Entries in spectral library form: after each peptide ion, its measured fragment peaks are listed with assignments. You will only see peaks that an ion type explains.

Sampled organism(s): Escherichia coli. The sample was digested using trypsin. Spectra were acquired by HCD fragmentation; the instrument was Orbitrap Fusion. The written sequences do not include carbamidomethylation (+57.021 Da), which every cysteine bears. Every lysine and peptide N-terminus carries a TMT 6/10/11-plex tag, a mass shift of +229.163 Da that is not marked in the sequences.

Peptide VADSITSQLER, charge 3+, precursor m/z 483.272
602.340 (100) b4
515.308 (92) b3
733.382 (60) y6
632.335 (38) y5
584.329 (26) b4-H2O
175.119 (25) y1
417.245 (21) y3
400.281 (17) b2
715.423 (15) b5
329.244 (14) b1
574.345 (13) a4
216.097 (11) internal-SQ
304.161 (10) y2
687.428 (9) a5
528.277 (9) y4-NH3
301.250 (6) a1
400.218 (5) y3-NH3
Match probability: 99%

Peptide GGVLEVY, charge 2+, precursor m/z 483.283
685.413 (100) b5
556.371 (66) b4
443.287 (51) b3
657.418 (29) a5
182.081 (27) y1
136.075 (20) immonium Y
415.292 (15) a3
344.219 (6) b2
287.197 (5) b1
528.376 (5) a4
281.149 (5) y2
Match probability: 98%

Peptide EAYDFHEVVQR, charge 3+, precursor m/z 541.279
708.346 (100) b4
630.357 (64) y5
110.071 (42) immonium H
855.414 (36) b5
501.314 (35) y4
384.212 (31) y6++
120.081 (16) immonium F
175.119 (16) y1
561.262 (15) b7++
430.256 (15) b2
767.415 (14) y6
285.135 (12) internal-FH
402.246 (11) y3
496.741 (11) b6++
593.319 (10) b3
827.420 (10) a5
286.151 (8) y2-NH3
136.076 (8) immonium Y
612.346 (7) y5-H2O
267.109 (7) internal-HE
457.746 (6) y7++
257.140 (5) internal-FH-CO
303.178 (4) y2
414.177 (4) internal-FHE
610.796 (4) b8++
239.114 (3) internal-HE-CO
565.325 (3) a3
158.092 (3) y1-NH3
914.483 (3) y7
Match probability: 99%